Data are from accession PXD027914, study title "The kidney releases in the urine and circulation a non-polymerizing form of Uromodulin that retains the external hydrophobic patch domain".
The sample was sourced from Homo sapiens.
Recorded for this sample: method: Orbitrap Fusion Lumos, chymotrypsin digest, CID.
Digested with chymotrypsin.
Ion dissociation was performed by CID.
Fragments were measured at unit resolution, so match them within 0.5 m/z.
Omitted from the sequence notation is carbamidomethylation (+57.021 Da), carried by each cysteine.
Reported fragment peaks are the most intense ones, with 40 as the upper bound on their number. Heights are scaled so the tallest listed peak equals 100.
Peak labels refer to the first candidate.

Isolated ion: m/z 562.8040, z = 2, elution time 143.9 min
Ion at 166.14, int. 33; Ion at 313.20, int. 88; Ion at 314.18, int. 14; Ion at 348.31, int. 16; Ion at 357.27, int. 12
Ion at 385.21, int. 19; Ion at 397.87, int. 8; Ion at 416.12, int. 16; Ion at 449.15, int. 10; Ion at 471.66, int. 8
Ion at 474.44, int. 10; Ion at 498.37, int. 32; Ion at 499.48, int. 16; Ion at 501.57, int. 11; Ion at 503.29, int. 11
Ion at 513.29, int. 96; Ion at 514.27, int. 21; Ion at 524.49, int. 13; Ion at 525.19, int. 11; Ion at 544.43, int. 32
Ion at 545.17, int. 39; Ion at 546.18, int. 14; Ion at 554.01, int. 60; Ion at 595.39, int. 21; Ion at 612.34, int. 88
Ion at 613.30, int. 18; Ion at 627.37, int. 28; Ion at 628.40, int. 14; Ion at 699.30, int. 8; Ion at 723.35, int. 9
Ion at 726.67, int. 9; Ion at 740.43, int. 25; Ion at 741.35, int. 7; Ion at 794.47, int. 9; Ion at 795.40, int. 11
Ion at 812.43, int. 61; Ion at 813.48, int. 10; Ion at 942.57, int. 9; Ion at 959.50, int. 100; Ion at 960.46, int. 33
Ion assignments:
- y1 +F, 166.14
- y2 +F, 313.20
- y4 +SI, 513.29
- y5 +N, 627.37
- y6 +L, 740.43
- b4, 385.21
- b5 +L, 498.37
- b6 +N, 612.34
- b7 +S, 699.30
- b8 +I, 812.43
- b9 +F, 959.50
- y6-NH3, 723.35
- b6-NH3, 595.39
- b8-H2O, 794.47
- b8-NH3, 795.40
- b9-NH3, 942.57
- a4, 357.27
- precursor-H2O^2, 554.01
- y4+i, 514.27
- b6+i, 613.30
- y5+i, 628.40
- y6+i, 741.35
- b8+i, 813.48
- b9+i, 960.46
Best candidate: VGEVLNSIFF (prob. 99%)
Mods: none
Molecular formula: C54H81N11O15
Calculated mass: 1123.5914 Da
Error: +1.9 ppm
Explained intensity: 77%
Bond coverage: 6 of 9
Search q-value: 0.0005
Protein's organism: Homo sapiens
Neutral mass: 1123.593 Da
Order not fixed by the main ion series: V1-V4